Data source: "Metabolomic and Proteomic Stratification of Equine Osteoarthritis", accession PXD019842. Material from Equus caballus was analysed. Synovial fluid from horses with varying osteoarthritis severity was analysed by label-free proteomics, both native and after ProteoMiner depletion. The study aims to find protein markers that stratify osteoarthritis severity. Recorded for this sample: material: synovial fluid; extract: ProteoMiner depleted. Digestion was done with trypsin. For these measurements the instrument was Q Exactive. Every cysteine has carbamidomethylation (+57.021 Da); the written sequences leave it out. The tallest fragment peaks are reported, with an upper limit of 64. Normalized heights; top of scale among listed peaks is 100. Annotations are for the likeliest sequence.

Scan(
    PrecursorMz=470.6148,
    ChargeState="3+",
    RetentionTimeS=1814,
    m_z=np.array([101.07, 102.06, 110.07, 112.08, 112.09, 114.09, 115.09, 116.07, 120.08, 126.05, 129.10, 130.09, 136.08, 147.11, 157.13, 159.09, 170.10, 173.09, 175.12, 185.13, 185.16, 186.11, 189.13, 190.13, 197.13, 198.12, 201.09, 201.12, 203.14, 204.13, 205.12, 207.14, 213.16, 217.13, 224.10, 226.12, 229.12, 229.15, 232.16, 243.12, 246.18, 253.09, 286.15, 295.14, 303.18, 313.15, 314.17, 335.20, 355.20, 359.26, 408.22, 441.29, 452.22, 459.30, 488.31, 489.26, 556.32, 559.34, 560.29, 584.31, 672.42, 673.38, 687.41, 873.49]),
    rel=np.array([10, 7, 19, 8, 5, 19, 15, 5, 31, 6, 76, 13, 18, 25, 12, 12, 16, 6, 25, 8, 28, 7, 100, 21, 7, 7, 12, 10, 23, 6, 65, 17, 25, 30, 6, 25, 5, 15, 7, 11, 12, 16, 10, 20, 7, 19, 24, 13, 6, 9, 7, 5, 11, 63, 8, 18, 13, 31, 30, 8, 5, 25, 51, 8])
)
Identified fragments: 175.12 -> y_1 | 303.18 -> y_2 | 489.26 -> y_3 | 560.29 -> y_4 | 673.38 -> y_5 | 873.49 -> y_7 | 213.16 -> b_2 | 286.15 -> y_2-NH3 | 185.16 -> a_2 | 101.07 -> imm. Q | 112.09 -> imm. R-NH3 | 159.09 -> imm. W
Candidate sequences:
#1 LVVPQSLLAWQR [near certain]
Elemental formula: C66H108N18O16
Calculated mass: 1408.8191 Da
Mass error: +2.5 ppm
Backbone bonds with an ion: 7 of 11
Protein match: Phospholipase B-like (PLBD1, A0A9L0S1D6)
Position in protein: 315-326
Organism: Equus caballus
Neutral mass: 1408.823 Da